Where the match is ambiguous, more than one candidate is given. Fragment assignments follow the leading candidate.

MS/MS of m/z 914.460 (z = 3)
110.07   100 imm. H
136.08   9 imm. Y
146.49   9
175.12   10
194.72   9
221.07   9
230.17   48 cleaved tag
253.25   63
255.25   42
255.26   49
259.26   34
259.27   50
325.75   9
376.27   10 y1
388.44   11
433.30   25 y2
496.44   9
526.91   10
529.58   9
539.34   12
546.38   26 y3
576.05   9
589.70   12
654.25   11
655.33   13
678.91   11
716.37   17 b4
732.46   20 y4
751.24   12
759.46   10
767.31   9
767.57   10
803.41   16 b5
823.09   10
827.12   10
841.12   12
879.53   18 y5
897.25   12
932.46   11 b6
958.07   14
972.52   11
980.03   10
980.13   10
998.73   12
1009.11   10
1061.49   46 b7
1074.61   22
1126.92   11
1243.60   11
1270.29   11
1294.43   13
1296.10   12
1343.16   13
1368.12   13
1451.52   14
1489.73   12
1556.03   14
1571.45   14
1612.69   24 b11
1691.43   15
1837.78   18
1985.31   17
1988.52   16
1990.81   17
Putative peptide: K[TMT6plex]NEDSEELC[Carbamidomethyl]YDLHFWIGK[TMT6plex], probability 95%
PTMs: a TMT 6/10/11-plex tag on K1, carbamidomethylation on C9 and a TMT 6/10/11-plex tag on K18
Calculated monoisotopic mass: 2740.3572 Da
Share of listed intensity explained: 32%
Protein match: Actin-modulator (MGAL_10B082711, A0A8B6HGI4)
Location: 83-100
Taxon: Mytilus galloprovincialis
Precursor neutral mass: 2740.358 Da
Order not fixed by the main ion series: K1-D4, L8-D11, L12-H13

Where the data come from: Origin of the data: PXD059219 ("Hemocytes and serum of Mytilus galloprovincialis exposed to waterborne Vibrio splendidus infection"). The origin of the sample is Mytilus galloprovincialis. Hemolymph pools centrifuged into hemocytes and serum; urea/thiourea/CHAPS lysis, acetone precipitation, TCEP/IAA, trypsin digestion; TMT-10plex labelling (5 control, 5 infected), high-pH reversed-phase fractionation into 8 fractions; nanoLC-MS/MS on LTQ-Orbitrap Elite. Experimental condition: run type: fraction series; material: hemocytes; tmt mix: 5 control and 5 Vibrio splendidus infected pools; fraction: high pH fraction 5. Digested with trypsin. Instrument: LTQ Orbitrap Elite.